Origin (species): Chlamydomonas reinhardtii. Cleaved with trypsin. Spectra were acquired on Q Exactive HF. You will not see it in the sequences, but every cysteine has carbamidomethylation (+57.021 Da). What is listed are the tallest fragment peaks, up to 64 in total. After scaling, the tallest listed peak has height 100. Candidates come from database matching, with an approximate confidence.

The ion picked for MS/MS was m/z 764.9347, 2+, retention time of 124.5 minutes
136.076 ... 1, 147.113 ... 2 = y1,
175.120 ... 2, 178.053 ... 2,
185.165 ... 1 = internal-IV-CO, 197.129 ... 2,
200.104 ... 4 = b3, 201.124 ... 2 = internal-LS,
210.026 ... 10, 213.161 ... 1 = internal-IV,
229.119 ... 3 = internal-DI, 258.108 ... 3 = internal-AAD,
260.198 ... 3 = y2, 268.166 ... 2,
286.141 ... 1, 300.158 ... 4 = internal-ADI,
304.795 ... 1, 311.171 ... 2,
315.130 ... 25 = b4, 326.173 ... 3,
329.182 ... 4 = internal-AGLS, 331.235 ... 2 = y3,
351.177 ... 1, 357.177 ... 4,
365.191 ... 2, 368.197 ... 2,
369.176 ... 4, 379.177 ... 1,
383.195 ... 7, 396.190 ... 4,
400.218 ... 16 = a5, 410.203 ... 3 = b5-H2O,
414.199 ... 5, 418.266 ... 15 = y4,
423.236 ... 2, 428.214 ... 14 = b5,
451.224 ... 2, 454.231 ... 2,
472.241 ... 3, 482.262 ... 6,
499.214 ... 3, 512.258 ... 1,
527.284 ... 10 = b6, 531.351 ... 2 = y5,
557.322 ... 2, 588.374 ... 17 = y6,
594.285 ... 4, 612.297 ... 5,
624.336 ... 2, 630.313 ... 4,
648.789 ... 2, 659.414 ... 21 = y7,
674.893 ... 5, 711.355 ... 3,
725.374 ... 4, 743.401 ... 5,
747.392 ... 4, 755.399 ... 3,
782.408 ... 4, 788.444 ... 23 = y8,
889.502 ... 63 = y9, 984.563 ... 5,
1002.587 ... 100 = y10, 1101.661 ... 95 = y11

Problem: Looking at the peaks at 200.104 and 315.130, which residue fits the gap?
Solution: The gap is 115.026, which matches aspartate (D), residue mass 115.027.

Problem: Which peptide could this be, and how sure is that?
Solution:
- GAADIVLTEAGLSAIK	confident, 99%

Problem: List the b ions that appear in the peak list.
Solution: b3, b4, b5 and b6.

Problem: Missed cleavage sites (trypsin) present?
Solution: Missed sites: 0.

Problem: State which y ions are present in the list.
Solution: y1, y2, y3, y4, y5, y6, y7, y8, y9, y10 and y11.

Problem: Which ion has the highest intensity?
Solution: The annotation at m/z 1002.587 is y10, which stands for the last 10 residues (LTEAGLSAIK), charge 1+.